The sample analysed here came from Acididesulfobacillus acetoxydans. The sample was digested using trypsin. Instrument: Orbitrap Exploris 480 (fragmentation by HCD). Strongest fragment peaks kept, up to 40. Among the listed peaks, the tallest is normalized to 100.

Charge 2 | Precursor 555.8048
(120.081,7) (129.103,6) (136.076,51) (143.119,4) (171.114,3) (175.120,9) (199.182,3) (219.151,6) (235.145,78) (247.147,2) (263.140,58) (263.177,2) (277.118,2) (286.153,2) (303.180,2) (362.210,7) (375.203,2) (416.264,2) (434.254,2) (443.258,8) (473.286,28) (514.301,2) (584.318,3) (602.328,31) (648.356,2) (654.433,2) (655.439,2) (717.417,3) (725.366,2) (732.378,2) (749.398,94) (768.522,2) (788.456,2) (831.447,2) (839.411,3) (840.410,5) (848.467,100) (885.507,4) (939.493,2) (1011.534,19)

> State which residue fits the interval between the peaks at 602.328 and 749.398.
That is a gap of 147.070, so it matches phenylalanine (F) (residue mass 147.068).

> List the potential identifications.
VYVFEGLQR - secure, 99%

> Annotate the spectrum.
{"y7": 848.467, "y6": 749.398, "a2": 235.145, "b2": 263.140, "immonium Y": 136.076, "y5": 602.328, "y4": 473.286, "y8": 1011.534, "y1": 175.120, "b3": 362.210, "immonium F": 120.081, "internal VF-CO": 219.151, "internal GL-CO": 143.119, "y5-H2O": 584.318, "internal GL": 171.114, "internal VF": 247.147, "y6 2+": 375.203, "y6-NH3": 732.378, "y3": 416.264, "y2-NH3": 286.153, "y2": 303.180, "y7-NH3": 831.447, "internal FE": 277.118}

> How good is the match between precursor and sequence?
Since the calculated m/z is 555.8007, the error works out to +7.3 ppm.

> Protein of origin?
Large ribosomal subunit assembly factor BipA (bipA, A0A8S0W8M9), residues 255 to 263.

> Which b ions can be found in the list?
b2 and b3.

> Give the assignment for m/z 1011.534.
At m/z 1011.534 the ion is y8, which denotes the last 8 residues (YVFEGLQR), charge 1+.